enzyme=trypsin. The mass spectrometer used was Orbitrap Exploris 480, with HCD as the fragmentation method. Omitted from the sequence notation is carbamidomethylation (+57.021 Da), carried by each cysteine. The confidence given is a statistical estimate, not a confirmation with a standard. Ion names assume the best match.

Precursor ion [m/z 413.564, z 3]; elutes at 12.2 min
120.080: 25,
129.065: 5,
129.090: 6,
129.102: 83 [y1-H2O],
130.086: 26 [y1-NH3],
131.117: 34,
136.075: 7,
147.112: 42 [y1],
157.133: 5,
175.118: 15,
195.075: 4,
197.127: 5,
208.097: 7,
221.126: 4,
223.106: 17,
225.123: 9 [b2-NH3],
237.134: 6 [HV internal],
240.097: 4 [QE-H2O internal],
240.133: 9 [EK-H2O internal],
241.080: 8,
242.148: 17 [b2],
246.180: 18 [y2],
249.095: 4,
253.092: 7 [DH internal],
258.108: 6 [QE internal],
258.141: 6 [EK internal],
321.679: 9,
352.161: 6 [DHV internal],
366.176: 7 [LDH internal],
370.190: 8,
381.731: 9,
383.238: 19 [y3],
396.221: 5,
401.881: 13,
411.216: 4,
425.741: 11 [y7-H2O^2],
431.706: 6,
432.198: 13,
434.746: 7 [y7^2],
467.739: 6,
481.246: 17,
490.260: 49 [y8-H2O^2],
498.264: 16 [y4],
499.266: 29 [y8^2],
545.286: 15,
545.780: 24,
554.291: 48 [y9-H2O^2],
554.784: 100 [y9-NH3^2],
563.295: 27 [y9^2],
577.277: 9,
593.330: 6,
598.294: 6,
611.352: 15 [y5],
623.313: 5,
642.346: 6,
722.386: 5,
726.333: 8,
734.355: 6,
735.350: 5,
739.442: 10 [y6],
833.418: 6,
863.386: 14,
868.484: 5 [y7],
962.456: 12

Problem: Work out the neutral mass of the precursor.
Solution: M = (m/z − 1.00728) × 3 = 1237.670 Da.

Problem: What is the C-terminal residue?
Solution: Lysine [K].

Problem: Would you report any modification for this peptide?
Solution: No.

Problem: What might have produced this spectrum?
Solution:
- LQEEKLDHVK 99%

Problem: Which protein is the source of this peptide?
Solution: RING-type domain-containing protein (C09E7.7, Q9N5Y7), residues 669 to 678.

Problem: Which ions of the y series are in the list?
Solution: y1, y2, y3, y4, y5, y6, y7, y8 and y9.

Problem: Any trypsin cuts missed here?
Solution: It contains 1, located after K5.